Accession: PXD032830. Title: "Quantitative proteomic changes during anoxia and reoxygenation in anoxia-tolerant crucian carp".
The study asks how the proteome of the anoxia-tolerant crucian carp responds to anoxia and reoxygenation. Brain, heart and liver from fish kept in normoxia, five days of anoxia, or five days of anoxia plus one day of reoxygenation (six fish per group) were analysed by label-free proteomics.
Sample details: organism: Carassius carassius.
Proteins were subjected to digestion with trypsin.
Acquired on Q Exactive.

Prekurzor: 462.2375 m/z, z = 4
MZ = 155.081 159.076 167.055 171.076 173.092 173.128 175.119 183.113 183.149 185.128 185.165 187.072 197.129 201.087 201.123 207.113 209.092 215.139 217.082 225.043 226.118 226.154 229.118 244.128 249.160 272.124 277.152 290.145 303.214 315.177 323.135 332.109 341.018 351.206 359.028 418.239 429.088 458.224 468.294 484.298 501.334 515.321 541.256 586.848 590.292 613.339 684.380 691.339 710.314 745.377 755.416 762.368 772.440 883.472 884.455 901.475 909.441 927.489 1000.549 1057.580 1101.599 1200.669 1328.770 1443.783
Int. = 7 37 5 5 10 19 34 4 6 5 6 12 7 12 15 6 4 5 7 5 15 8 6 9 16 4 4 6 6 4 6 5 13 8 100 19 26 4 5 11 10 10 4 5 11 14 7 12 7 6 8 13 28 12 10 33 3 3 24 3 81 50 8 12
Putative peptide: DATDDKVTVEAAEAVRR 0.99
Elemental formula: C75H128N24O30
Calculated mass: 1844.9228 Da
Mass error: -1.0 ppm
Explained intensity: 57%
Measured neutral mass: 1844.921 Da
Residues whose order the peaks leave open: D1-A2, T3-D4, A12-R16
Explained peaks: y1 at 175.119; y6(2+) at 351.206; y7 at 772.440; y8 at 901.475; y9 at 1000.549; y10 at 1101.599; y11 at 1200.669; y12 at 1328.770; y13 at 1443.783; b2 at 187.072; y4-17 at 484.298; y5-17 at 613.339; y6-17 at 684.380; y7-17 at 755.416; y8-18 at 883.472; y8-17 at 884.455; a2 at 159.076; AT-18 internal at 155.081; AT internal at 173.092; VT-28 internal at 173.128; VT-18 internal at 183.113; EA internal at 201.087; VT internal at 201.123; TD internal at 217.082; VE internal at 229.118; DK internal at 244.128; EAA internal at 272.124; TDD internal at 332.109; DDKV internal at 458.224